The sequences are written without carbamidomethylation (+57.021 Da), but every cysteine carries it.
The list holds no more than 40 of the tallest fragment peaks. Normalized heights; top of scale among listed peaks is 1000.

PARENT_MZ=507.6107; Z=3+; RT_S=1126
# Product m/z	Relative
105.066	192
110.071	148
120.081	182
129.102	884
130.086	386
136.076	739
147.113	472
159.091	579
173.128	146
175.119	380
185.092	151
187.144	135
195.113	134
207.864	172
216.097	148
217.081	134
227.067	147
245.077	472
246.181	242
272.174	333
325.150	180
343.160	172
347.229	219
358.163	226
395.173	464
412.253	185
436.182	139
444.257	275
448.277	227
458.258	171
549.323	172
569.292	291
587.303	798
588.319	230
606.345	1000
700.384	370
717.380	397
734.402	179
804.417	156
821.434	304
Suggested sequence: KTLDELSQGTTTVK
Match probability: 0.99
Modified residues: none | Elemental formula: C64H113N17O25 | Precursor mass error: +0.6 ppm | Share of listed intensity explained: 60% | Cleavages seen: 10 of 13 | Residues the ladder does not order: K1-D4
Fragment assignments: y6 (606.345) | y1-18 (129.102) | b5 (587.303) | y1 (147.113) | int. DE (245.077) | y7-17 (717.380) | y1-17 (130.086) | b6 (700.384) | y8 (821.434) | b5-18 (569.292) | y2 (246.181) | y4 (448.277) | int. LDE (358.163) | y3 (347.229) | y7 (734.402) | y5 (549.323) | b4 (458.258) | y8-17 (804.417) | int. SQ (216.097) | int. DE-18 (227.067) | int. DE-28 (217.081)

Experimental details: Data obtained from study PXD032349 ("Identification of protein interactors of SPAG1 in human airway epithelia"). Sample: Homo sapiens. Digestion of the proteins employed trypsin. Acquisition details: instrument Q Exactive HF, fragmentation HCD.